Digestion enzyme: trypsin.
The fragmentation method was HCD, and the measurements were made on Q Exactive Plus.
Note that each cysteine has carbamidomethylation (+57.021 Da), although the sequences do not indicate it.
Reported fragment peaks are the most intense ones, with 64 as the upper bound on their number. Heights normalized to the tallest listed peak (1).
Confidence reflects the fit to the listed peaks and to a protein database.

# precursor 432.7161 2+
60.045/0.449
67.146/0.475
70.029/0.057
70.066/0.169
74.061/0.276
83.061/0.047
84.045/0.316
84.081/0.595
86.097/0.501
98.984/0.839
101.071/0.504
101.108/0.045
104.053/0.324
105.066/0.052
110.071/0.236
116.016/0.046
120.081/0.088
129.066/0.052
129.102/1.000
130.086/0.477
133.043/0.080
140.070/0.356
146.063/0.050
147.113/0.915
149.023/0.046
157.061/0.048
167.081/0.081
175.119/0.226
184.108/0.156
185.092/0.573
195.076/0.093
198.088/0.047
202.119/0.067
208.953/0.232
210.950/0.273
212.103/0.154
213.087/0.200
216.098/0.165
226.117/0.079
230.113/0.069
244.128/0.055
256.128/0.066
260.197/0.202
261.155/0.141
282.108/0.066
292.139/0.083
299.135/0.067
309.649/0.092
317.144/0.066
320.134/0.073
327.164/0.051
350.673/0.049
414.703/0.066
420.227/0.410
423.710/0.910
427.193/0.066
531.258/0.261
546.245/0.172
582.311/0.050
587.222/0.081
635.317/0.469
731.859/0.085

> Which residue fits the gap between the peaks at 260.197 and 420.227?
The gap equals 160.030 and corresponds to cysteine (C) with carbamidomethylation, which has a residue mass of 160.031.

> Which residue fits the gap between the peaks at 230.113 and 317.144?
A gap of 87.031 fits serine (S), residue mass 87.032.

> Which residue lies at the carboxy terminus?
Lysine (K).

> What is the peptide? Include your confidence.
1) QTSQCLK 99%

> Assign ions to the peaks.
imm(S) = 60.045 | imm(T) = 74.061 | imm(Q-NH3) = 84.045 | imm(K-NH3) = 84.081 | imm(L/I) = 86.097 | a1 = 101.071 | imm(K) = 101.108 | y1-H2O = 129.102 | y1-NH3 = 130.086 | imm(C(cam)) = 133.043 | y1 = 147.113 | a2 = 202.119 | b2-H2O = 212.103 | b2-NH3 = 213.087 | b2 = 230.113 | y2 = 260.197 | b3-H2O = 299.135 | y5-NH3++ = 309.649 | b3 = 317.144 | y3 = 420.227 | p-H2O++ = 423.710 | b4-H2O = 427.193 | y4-NH3 = 531.258 | b5-H2O = 587.222 | y5 = 635.317

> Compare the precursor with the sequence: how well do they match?
The calculated m/z equals 432.7158; accordingly, the error equals +0.6 ppm.

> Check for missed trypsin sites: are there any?
Zero.

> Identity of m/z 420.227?
m/z 420.227 corresponds to y3, i.e. the last 3 residues (CLK), charge 1+.